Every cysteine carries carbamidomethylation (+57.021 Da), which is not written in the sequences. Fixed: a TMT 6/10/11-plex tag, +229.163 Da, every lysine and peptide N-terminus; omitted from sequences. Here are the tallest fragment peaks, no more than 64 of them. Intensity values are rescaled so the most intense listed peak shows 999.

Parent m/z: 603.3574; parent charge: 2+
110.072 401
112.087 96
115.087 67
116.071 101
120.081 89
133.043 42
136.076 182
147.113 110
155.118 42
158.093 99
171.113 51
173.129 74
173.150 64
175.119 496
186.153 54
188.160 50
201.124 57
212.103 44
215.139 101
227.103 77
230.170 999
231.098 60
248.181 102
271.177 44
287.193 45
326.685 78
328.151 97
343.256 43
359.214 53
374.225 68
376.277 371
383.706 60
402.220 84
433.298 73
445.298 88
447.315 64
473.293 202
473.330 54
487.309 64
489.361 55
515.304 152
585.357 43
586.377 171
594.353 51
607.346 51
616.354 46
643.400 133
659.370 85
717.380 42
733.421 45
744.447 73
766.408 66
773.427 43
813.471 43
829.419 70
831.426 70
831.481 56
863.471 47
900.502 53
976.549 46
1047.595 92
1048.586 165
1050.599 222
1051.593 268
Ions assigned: 175.119 -> y1 +R | 733.421 -> y7 | 287.193 -> b1 +G | 374.225 -> b2 +S | 473.293 -> b3 +V | 586.377 -> b4 +I | 643.400 -> b5 +G | 744.447 -> b6 +T | 831.481 -> b7 +S | 158.093 -> y1-NH3 | 271.177 -> y2-NH3 | 813.471 -> b7-H2O | 900.502 -> b8-H2O | 445.298 -> a3 | 594.353 -> prec-H2O^2 | 112.087 -> Imm-R-NH3 | 230.170 -> whole tag
Interpretation: GSVIGTSSLR, 99%
Monoisotopic mass: 1204.6978 Da | Precursor mass error: +2.0 ppm | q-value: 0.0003 | Source protein: hydroxymethylbilane synthase (Hmbs, Q9W0G4) | Residues: 127-136 | Residues whose order the peaks leave open: S8-L9

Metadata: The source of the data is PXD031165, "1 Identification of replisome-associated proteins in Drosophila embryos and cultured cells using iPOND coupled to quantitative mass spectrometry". Source species: Drosophila melanogaster. Protease for the digest: trypsin. For these spectra the fragmentation method was HCD.